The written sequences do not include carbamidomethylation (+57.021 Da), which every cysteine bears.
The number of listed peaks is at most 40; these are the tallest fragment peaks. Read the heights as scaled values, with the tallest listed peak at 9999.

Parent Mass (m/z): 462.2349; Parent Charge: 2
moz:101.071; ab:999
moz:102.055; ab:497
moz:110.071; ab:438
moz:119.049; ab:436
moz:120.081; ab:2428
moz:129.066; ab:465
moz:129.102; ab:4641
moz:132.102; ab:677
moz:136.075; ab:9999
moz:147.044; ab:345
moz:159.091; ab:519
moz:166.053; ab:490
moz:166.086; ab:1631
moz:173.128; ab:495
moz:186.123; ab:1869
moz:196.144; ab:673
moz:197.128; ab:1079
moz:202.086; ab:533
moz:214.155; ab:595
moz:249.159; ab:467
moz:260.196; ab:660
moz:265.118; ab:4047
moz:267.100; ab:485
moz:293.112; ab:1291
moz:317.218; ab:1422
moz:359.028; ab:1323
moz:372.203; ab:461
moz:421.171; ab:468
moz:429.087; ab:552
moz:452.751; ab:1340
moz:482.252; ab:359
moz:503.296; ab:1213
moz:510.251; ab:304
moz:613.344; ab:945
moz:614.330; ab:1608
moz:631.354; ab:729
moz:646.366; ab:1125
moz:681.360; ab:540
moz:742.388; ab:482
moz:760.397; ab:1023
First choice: YEQWGKL, almost certain, 99%
Modified residues: none
Formula: C44H62N10O12
Calculated monoisotopic mass: 922.4549 Da
Intensity explained: 56%
Cleavages seen: 6 of 6
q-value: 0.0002
Protein: Heterogeneous nuclear ribonucleoproteins A2/B1 (HNRNPA2B1, P22626)
Taxon: Homo sapiens
Neutral mass: 922.455 Da
Stretches of unproven order: none
Interpreted peaks:
101.071,imm. Q
102.055,imm. E
132.102,y1
136.075,imm. Y
159.091,imm. W
186.123,internal GK
260.196,y2
265.118,a2
293.112,b2
317.218,y3
372.203,internal WGK
421.171,b3
503.296,y4
614.330,y5-NH3
631.354,y5
742.388,y6-H2O
760.397,y6

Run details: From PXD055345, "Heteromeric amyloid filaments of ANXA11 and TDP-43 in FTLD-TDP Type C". The sample is from Homo sapiens. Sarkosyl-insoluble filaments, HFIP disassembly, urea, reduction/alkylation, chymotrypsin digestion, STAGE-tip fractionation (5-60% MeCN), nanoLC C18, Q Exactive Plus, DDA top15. Recorded for this sample: material: prefrontal cortex, sarkosyl-insoluble filament extract; clinical group: FTLD-TDP type C; extract: sarkosyl-insoluble, chymotrypsin digest; fraction: 2. Digestion enzyme: chymotrypsin. Measured on Q Exactive Plus (HCD).